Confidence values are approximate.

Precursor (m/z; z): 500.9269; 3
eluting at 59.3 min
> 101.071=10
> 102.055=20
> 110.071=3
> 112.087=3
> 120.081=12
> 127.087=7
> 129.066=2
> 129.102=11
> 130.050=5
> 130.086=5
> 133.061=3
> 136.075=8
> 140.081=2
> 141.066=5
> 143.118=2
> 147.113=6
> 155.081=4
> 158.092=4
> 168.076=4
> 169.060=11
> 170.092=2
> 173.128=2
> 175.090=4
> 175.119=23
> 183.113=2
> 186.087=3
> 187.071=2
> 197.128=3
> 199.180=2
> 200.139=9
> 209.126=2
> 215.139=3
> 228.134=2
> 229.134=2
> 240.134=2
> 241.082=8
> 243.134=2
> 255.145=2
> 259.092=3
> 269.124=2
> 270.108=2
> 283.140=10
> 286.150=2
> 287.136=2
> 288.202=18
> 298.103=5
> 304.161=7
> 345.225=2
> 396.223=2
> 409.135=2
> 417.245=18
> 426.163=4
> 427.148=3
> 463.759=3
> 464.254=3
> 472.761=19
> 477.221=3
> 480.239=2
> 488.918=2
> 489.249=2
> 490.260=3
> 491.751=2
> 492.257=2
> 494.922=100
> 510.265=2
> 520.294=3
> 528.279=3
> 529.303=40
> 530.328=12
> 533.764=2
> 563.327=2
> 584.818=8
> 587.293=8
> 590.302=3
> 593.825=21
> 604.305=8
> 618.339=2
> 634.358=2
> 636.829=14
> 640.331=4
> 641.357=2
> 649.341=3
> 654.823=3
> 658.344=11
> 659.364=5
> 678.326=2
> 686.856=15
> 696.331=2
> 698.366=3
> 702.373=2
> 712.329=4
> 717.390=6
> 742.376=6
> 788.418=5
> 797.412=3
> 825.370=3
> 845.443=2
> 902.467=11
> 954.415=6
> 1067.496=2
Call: QGEELREELLER
Match probability: 99%
Modifications: none
Theoretical neutral mass: 1499.7580 Da
Precursor error: +0.6 ppm
Share of listed intensity explained: 62%
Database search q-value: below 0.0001
Precursor neutral mass: 1499.759 Da
Matched peaks: y1 at 175.119, y2 at 304.161, y3 at 417.245, y3²⁺ at 209.126, y4 at 530.328, y6 at 788.418, y7²⁺ at 472.761, y8²⁺ at 529.303, y9²⁺ at 593.825, y10²⁺ at 658.344, y11²⁺ at 686.856, b2 at 186.087, y2-H2O at 286.150, y5-H2O at 641.357, y7-H2O²⁺ at 463.759, y8-H2O²⁺ at 520.294, y9-H2O²⁺ at 584.818, y10-H2O²⁺ at 649.341, b2-H2O at 168.076, b2-NH3 at 169.060, b3-NH3 at 298.103, b4-H2O at 426.163, b4-NH3 at 427.148, b6-NH3 at 696.331, b7-NH3 at 825.370, b8-NH3 at 954.415, b8-H2O²⁺ at 477.221, b9-NH3 at 1067.496, b9-H2O²⁺ at 533.764, b10-H2O²⁺ at 590.302, b11-H2O²⁺ at 654.823, a1 at 101.071, a2 at 158.092, a3 at 287.136, parent-H2O³⁺ at 494.922, internal GE at 187.071, internal EL-CO at 215.139, internal EE-H2O at 241.082, internal EL at 243.134, internal EE at 259.092, internal EELR at 528.279, imm E at 102.055, imm R-NH3 at 112.087

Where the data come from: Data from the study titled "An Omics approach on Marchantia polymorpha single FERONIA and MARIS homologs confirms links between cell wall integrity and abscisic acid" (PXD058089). The sample derives from Marchantia polymorpha. Experimental condition: run type: fraction series; material: thallus with rhizoids; pooled conditions: Tak-1, Tak-2, Mpfer-1, Mpmri-1; extract: strong cation exchange fractionation; fraction: SCX fraction 8. Enzyme used for proteolysis: trypsin. Mass spectrometer Q Exactive Plus, fragmentation HCD.